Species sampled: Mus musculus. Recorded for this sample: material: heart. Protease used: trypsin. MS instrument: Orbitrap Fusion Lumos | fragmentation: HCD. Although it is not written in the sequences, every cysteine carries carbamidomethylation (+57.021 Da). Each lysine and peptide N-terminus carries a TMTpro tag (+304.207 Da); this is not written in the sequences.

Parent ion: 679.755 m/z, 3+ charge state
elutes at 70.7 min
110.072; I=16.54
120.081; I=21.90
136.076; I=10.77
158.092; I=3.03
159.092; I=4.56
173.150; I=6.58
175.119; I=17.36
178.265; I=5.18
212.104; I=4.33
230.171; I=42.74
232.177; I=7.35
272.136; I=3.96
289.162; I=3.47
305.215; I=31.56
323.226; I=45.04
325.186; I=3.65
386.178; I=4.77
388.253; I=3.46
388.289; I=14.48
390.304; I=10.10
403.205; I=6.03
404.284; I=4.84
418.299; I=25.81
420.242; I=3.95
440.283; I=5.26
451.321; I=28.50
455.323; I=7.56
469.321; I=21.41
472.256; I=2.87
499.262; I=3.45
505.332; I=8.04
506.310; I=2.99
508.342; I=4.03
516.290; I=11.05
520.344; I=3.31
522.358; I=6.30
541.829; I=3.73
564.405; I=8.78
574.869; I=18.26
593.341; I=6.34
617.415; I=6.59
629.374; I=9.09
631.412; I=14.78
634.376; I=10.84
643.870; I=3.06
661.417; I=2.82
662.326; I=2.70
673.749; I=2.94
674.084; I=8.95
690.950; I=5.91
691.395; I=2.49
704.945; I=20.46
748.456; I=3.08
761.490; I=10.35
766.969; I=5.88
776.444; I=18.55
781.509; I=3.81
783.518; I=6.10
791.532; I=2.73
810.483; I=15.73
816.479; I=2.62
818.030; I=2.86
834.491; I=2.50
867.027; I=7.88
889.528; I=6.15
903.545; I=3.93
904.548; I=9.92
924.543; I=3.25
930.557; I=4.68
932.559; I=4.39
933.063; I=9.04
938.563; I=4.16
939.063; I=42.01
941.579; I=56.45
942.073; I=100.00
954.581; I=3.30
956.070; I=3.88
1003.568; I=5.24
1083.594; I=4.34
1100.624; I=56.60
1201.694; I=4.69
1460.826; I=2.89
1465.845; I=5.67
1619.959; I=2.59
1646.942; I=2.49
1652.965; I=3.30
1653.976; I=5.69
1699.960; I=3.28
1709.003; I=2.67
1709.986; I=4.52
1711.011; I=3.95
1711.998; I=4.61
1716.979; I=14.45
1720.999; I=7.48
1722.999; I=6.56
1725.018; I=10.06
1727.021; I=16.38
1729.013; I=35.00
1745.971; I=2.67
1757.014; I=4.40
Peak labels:
1100.624,y9
305.215,tag ion
418.299,b1
120.081,imm. F
469.321,b3(2+)
704.945,b7(2+)
776.444,y6
574.869,b5(2+)
175.119,y1
810.483,y11(2+)
631.412,b6(2+)
516.290,y4
761.490,b8(2+)
390.304,a1
629.374,y5
674.084,p-NH3(3+)
505.332,b2
889.528,y7
403.205,y3
766.969,y10(2+)
1003.568,y8
386.178,y3-NH3
1083.594,y9-NH3
272.136,y2-NH3
325.186,int(PNI)
289.162,y2
499.262,y4-NH3
158.092,y1-NH3
673.749,p-H2O(3+)
472.256,int(PNIF)
818.030,b9(2+)
1619.959,y11
Leading candidate: LSKPNIFILNNR
Certainty: 0.99
Modified residues: only the fixed ones; Chemical formula: C81[13C]14H159N21[15N]4O23; Monoisotopic mass: 2036.2392 Da; Share of listed intensity explained: 35%; Backbone bonds with an ion: 11 of 11; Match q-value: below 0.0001; Protein match: Mitofusin-1 (Mfn1, Q811U4); Residues: 227-238; Precursor neutral mass: 2036.243 Da; Stretches of unproven order: none